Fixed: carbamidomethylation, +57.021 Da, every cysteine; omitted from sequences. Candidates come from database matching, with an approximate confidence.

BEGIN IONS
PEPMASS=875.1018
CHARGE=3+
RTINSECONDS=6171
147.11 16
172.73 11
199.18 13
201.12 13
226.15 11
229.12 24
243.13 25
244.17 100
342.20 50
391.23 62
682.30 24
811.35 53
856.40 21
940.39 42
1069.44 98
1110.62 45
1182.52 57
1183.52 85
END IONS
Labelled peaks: {"y1 +K": 147.11, "y2 +P": 244.17, "y3 +F": 391.23, "y5 +CM": 682.30, "y6 +E": 811.35, "y7 +E": 940.39, "y8 +E": 1069.44, "y9 +L": 1182.52, "b2 +ID": 229.12, "b3 +L": 342.20, "b10": 1110.62, "y2-H2O": 226.15, "a2": 201.12, "int(IE)": 243.13}
Putative peptide: IDLIEKPMGIMSILEEECMFPK (0.99)
Molecular formula: C116H191N25O35S4
Calculated mass: 2622.2817 Da
Observed mass: 2622.284 Da
Specificity: one end was not made by the enzyme
Order not fixed by the main ion series: I1-D2, I4-I10, M11-I13, C18-M19

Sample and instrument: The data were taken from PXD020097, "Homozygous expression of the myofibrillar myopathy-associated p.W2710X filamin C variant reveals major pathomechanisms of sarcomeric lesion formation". Source species: Mus musculus. Conditions of this sample: material: soleus muscle fiber sarcoplasm, laser-microdissected; extract: tryptic digest. The digesting enzyme was trypsin. MS/MS acquired on Q Exactive.